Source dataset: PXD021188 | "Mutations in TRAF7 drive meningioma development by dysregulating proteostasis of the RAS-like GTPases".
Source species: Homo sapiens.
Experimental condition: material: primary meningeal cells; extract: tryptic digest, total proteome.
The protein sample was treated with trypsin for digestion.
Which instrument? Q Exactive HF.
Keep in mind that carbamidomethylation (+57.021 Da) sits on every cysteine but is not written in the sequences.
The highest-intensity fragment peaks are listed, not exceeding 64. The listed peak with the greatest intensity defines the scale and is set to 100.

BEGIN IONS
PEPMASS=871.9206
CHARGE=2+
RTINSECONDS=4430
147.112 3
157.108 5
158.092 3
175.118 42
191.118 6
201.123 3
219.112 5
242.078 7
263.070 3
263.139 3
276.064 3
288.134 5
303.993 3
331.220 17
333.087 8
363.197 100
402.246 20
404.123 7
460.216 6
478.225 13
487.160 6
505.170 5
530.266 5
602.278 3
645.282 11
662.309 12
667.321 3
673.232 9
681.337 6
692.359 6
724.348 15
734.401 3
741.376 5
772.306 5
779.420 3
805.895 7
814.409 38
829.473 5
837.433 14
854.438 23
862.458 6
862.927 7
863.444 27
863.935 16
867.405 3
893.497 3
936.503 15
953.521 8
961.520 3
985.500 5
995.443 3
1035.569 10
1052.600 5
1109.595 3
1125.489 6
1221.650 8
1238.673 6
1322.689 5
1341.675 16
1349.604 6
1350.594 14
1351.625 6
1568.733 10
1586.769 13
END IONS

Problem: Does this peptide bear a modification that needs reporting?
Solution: No reportable modification.

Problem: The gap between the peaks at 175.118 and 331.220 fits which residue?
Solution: Observed difference: 156.102. Matching residue: arginine (R). Residue mass: 156.101.

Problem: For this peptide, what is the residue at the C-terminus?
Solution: It is arginine (R).

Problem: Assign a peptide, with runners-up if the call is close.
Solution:
- DCGATWVVLGHSERR (secure, 99%)

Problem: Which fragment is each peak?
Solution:
- 175.118: y1
- 814.409: y14(2+)
- 331.220: y2
- 936.503: y8-NH3
- 724.348: y6-NH3
- 837.433: y7-NH3
- 1035.569: y9-NH3
- 1568.733: b14
- 673.232: b6-H2O
- 333.087: b3
- 1221.650: y10-NH3
- 953.521: y8
- 404.123: b4
- 805.895: y14-NH3(2+)
- 1238.673: y10
- 487.160: b5-H2O
- 505.170: b5
- 530.266: y4-NH3
- 288.134: internal-TW
- 157.108: y1-H2O
- 741.376: y6
- 1052.600: y9
- 772.306: b7-H2O
- 1322.689: y11-NH3
- 276.064: b2
- 667.321: y5-NH3
- 734.401: y13(2+)
- 158.092: y1-NH3

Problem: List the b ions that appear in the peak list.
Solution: b2, b3, b4, b5 and b14.

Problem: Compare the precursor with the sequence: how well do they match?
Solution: With a calculated m/z of 871.9232, the error comes to -3.0 ppm.